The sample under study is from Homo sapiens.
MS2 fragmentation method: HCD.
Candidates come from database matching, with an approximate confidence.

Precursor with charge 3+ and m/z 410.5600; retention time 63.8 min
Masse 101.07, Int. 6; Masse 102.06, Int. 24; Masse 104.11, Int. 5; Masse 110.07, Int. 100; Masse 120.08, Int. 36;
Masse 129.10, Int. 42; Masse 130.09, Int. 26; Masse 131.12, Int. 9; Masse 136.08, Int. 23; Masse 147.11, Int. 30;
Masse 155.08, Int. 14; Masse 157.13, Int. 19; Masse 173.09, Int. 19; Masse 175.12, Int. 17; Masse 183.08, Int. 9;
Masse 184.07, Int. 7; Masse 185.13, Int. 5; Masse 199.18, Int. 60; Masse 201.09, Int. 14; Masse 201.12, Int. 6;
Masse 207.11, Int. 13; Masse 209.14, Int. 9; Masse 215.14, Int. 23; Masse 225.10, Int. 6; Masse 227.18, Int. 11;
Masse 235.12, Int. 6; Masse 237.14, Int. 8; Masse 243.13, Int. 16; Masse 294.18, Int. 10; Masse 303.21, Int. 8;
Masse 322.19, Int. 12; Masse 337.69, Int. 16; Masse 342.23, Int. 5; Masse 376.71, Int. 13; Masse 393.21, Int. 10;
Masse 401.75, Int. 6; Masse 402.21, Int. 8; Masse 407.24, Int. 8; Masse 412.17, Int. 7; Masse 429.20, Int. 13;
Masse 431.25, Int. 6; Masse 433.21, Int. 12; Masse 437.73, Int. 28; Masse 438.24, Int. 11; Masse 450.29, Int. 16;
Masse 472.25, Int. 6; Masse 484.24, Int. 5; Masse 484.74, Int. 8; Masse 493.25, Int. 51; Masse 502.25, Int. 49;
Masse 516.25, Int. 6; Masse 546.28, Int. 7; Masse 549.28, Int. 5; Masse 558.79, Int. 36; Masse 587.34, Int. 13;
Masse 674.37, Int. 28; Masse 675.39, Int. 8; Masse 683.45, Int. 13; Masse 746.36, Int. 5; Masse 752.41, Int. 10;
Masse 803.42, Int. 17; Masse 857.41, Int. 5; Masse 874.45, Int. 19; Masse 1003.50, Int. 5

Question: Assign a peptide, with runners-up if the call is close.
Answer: LLEAQ(deam)SHFRK
Estimated probability: 99%

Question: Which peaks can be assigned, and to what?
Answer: 110.07 H immonium, 199.18 a2, 493.25 y8-H2O²⁺, 502.25 y8²⁺, 129.10 y1-H2O, 558.79 y9²⁺, 120.08 F immonium, 147.11 y1, 437.73 y7²⁺, 674.37 y5, 130.09 y1-NH3, 102.06 E immonium, 215.14 internal LE-CO, 173.09 internal EA-CO, 874.45 y7, 803.42 y6, 450.29 y3, 243.13 internal LE, 337.69 y5²⁺, 201.09 internal EA, 587.34 y4, 227.18 b2, 393.21 y6-H2O²⁺, 294.18 y4²⁺, 183.08 internal EA-H2O, 303.21 y2, 402.21 y6²⁺, 225.10 internal SH, 1003.50 y8

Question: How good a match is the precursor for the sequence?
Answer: Expected m/z 410.5594; deviation +1.4 ppm.

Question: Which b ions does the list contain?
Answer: b2.

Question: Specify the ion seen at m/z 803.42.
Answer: Peak m/z 803.42 -> y6: the last 6 residues (QSHFRK), charge 1+.